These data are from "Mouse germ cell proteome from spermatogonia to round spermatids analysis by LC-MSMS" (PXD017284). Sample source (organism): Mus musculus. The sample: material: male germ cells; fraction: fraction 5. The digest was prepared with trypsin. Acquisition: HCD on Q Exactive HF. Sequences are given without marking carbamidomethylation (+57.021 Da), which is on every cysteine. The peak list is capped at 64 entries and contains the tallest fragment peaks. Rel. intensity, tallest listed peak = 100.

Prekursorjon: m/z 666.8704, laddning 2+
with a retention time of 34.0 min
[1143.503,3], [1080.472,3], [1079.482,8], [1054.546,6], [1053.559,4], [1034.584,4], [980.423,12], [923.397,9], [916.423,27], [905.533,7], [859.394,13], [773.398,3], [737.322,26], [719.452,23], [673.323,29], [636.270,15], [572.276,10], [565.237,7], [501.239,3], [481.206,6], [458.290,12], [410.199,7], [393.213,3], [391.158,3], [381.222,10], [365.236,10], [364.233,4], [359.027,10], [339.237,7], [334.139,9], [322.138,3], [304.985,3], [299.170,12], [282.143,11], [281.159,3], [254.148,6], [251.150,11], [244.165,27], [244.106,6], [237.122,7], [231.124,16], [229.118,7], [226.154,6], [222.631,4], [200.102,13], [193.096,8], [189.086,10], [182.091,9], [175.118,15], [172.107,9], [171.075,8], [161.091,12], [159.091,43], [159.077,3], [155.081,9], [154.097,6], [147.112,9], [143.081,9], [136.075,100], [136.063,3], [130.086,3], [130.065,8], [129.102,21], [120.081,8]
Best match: QAVEWPLKHPK
Assignment confidence: 99%
Mods: none; Elemental formula: C63H97N17O15; Calculated mass: 1331.7350 Da; Error: -6.6 ppm; Protein match: ATPase family gene 2 protein homolog A (Afg2a, Q3UMC0); Position in protein: 641-651; Protein's organism: Mus musculus; Neutral mass: 1331.726 Da; Order taken from the database: Q1-A2, P6-K8
Assigned peaks:
mz,ion
129.10,y1-18
130.09,y1-17
147.11,y1
159.09,W immonium
172.11,a2
182.09,b2-18
200.10,b2
226.15,y2-18
244.17,y2
281.16,b3-18
282.14,b3-17
299.17,b3
339.24,internal-PLK
381.22,y3
410.20,b4-18
719.45,y6
905.53,y7
1034.58,y8